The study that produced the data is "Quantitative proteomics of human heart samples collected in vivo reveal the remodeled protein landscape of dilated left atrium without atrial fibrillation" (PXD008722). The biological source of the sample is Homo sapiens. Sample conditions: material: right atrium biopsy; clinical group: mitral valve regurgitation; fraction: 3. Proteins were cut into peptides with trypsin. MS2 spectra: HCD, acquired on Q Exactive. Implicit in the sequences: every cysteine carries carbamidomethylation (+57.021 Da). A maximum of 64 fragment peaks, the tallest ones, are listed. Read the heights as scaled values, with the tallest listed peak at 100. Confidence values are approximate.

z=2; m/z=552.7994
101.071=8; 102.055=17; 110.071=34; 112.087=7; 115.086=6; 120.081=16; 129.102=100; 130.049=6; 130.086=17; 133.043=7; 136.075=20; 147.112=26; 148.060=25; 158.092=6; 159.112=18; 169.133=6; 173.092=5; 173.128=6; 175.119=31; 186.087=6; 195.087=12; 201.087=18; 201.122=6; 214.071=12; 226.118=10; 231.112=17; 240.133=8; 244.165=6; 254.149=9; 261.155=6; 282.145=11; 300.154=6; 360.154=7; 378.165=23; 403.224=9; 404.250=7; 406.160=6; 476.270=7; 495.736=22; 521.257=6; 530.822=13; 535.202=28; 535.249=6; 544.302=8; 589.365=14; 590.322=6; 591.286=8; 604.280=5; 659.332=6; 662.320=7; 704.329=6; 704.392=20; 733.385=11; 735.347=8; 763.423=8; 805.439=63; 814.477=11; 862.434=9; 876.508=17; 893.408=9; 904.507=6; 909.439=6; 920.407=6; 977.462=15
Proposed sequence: (ac)-ASVTDGKTGVK
Est. probability: 0.99
Runners-up: none found
Mods: acetylation on the N-terminus
Chemical formula: C46H81N13O18
Monoisotopic mass: 1103.5823 Da
Precursor error: +1.8 ppm
Share of listed intensity explained: 35%
Backbone bonds with an ion: 6 of 10
Protein match: Ras-related protein Rab-3B (RAB3B, P20337)
Location: 2-12
Precursor neutral mass: 1103.584 Da
Stretches of unproven order: A1-S2, G6-K7, T8-V10
Peaks accounted for:
- y1-H2O, 129.102
- y1-NH3, 130.086
- y1, 147.112
- a2, 173.092
- b2, 201.087
- b3-H2O, 282.145
- b3, 300.154
- y8(2+), 403.224
- y4, 404.250
- y6, 589.365
- y7, 704.392
- y8, 805.439
- y9, 904.507